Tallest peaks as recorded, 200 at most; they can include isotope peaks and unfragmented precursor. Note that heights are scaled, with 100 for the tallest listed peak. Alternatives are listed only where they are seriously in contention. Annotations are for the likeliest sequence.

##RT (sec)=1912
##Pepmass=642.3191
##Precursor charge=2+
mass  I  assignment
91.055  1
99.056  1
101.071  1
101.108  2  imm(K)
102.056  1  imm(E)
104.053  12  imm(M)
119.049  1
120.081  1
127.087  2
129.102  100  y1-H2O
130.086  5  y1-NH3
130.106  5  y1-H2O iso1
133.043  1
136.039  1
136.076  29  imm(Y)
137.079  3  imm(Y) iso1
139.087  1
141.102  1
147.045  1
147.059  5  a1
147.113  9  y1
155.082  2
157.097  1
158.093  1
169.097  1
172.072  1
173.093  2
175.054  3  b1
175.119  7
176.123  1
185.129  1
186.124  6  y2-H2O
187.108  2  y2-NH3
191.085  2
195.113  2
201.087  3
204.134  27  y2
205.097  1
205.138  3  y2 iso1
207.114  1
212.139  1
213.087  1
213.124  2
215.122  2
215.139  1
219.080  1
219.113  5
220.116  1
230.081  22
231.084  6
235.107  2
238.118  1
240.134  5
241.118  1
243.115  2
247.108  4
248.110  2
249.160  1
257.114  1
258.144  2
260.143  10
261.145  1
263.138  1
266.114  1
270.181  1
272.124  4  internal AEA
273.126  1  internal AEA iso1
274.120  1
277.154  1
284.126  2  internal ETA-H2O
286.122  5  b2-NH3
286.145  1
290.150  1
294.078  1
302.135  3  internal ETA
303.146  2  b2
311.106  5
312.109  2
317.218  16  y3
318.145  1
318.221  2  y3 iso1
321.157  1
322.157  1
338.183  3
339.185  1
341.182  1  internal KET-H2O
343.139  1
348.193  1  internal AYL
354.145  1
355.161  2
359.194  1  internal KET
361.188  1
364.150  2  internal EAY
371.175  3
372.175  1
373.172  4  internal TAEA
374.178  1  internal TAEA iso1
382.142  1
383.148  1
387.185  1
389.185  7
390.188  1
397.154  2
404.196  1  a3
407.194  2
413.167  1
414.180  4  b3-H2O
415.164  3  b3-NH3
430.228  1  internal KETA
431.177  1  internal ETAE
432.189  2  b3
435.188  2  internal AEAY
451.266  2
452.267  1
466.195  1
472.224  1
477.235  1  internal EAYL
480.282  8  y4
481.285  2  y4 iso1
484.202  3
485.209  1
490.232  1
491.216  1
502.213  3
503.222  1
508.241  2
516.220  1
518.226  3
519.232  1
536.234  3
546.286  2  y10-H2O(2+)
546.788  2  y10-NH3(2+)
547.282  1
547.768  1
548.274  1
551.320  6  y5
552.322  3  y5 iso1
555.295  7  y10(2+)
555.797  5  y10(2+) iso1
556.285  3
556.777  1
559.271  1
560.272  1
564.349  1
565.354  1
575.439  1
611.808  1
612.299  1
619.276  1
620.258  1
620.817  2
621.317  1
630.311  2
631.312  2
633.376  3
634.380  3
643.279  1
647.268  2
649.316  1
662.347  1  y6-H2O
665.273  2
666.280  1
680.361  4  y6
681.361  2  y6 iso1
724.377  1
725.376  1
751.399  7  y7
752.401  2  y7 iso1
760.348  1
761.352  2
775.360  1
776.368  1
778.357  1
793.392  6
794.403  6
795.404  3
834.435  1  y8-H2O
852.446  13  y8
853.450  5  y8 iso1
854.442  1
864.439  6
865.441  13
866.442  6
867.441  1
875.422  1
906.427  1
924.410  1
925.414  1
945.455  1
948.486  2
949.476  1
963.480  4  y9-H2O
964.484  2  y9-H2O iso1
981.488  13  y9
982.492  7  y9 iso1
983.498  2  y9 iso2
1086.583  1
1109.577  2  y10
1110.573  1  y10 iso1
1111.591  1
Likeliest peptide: (+43.01)-MKETAEAYLGK
Conf.: 99%
Not ruled out: none close
Modified residues: carbamylation on the N-terminus | Chemical formula: C55H90N14O19S | Precursor error: +0.7 ppm | Explained intensity: 58% | Organism: Homo sapiens | Precursor neutral mass: 1282.624 Da | Residues whose order the peaks leave open: none

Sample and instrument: The sample analysed here came from Homo sapiens. Recorded for this sample: material: lung tissue; clinical group: lung squamous cell carcinoma tumor; method: label-free LC-MS/MS, Q Exactive, basic reversed-phase fractionation; fraction: bRPLC fraction 04. Proteins were proteolysed with trypsin. Fragmentation by HCD.